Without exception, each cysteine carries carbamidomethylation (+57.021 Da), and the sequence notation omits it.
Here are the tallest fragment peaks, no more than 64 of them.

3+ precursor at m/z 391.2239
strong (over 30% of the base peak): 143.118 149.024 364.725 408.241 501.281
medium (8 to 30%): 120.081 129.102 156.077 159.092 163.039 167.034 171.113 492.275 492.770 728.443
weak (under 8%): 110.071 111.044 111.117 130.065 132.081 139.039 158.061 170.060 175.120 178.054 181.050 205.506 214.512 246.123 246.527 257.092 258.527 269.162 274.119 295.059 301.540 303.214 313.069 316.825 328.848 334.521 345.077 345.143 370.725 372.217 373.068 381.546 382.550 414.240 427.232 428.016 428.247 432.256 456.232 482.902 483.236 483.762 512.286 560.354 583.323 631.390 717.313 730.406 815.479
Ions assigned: 175.120 [y1], 303.214 [y2], 432.256 [y3], 560.354 [y4], 631.390 [y5], 728.443 [y6], 364.725 [y6 2+], 815.479 [y7], 408.241 [y7 2+], 501.281 [y8 2+], 334.521 [y8 3+], 372.217 [y9 3+], 171.113 [b2], 492.275 [y8-H2O 2+], 492.770 [y8-NH3 2+], 143.118 [a2], 246.123 [internal-WS-CO], 274.119 [internal-WS], 159.092 [Imm-W]
Top candidate: GLWSPAKEKR, high, 99%
Calculated monoisotopic mass: 1170.6509 Da
Mass error: -0.9 ppm
Share of listed intensity explained: 52%
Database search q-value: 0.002
Source protein: Galanin peptides (GAL, P22466)
Location: 23-32

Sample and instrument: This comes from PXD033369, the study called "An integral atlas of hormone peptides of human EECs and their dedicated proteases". The material is from Homo sapiens. The sample: genotype: CPE knockout. No protease step here; the peptides were measured undigested. Spectra were acquired on Orbitrap Exploris 480.